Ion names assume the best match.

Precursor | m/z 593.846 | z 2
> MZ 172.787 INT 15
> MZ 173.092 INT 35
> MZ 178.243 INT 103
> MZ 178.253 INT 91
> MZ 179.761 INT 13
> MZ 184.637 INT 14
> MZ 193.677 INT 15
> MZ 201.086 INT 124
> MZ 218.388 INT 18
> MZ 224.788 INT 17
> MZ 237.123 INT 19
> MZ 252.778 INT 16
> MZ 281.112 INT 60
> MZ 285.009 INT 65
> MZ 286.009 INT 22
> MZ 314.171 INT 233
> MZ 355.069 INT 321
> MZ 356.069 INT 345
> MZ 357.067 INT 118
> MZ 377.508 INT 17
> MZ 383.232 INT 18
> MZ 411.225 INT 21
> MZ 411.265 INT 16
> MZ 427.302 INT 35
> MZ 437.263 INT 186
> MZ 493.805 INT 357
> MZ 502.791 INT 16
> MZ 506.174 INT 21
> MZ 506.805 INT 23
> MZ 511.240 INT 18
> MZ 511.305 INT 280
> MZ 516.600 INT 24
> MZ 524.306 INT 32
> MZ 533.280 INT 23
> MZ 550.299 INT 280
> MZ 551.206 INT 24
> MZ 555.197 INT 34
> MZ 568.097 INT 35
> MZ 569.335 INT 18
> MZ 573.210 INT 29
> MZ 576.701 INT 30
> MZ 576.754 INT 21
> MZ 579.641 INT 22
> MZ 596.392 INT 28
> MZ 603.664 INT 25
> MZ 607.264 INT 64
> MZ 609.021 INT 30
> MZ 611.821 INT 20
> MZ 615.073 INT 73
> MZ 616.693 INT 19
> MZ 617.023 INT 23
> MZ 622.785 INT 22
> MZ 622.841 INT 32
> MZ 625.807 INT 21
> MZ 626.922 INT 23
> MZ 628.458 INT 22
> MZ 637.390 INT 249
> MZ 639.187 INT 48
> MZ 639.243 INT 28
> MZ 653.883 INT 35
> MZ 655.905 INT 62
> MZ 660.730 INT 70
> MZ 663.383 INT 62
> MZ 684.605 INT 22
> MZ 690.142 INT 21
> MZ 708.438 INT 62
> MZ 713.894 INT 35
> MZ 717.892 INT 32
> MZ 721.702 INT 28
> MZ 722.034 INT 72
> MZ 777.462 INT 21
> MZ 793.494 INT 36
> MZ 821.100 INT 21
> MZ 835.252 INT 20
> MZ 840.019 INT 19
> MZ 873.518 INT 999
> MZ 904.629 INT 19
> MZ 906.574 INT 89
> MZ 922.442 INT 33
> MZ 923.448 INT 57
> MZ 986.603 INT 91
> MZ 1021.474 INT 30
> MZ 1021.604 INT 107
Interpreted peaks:
mz,ion
281.112,y2
550.299,y4
663.383,y5
873.518,y7
437.263,y7²⁺
986.603,y8
493.805,y8²⁺
201.086,b2
314.171,b3
411.225,b4
524.306,b5
637.390,b6
793.494,b7
906.574,b8
1021.604,b9
511.305,b9²⁺
502.791,b9-NH3²⁺
173.092,a2
708.438,int PLIRLD
Proposed peptides:
1. AELPLIRLDF, probability 0.99
Formula: C56H91N13O15
Explained intensity: 55%
Cleavages seen: 8 of 9
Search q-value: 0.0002
From protein: DISP complex protein LRCH3 (LRCH3, Q96II8)
Position in protein: 216-225
Species: Homo sapiens
Order not shown by the fragments: A1-E2

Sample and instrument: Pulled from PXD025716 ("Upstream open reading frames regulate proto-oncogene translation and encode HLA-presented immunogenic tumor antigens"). Biological source: Homo sapiens. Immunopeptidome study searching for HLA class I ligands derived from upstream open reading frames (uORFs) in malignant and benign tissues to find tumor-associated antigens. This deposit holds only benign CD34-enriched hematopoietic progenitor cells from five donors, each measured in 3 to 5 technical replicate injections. The sample: material: CD34-enriched hematopoietic progenitor cells from mobilized blood; clinical group: benign (no hematological malignancy); extract: HLA class I peptides (W6/32 immunoaffinity); method: nano-LC-MS/MS, Orbitrap Fusion Lumos, CID, positive. Digestion enzyme: none used. Acquired with CID fragmentation.